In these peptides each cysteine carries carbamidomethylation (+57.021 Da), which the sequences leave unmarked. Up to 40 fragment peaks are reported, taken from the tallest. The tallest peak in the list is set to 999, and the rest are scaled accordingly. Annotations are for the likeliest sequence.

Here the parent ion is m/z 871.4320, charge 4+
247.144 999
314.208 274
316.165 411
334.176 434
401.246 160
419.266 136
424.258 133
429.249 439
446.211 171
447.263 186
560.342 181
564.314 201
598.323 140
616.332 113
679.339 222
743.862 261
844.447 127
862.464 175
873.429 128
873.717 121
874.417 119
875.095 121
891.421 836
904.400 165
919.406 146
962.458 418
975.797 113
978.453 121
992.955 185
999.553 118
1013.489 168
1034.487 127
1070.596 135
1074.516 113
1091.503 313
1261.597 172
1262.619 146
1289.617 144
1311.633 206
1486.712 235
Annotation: nothing assigned
Possible peptides: no confident match
Observed mass: 3481.699 Da

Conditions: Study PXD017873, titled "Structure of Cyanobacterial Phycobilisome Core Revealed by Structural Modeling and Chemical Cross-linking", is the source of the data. Derived from Synechocystis sp. PCC 6803 substr. GT-S. The sample: treatment: BS3 chemical cross-linking. The sample was digested using trypsin. The spectra were recorded on Q Exactive HF.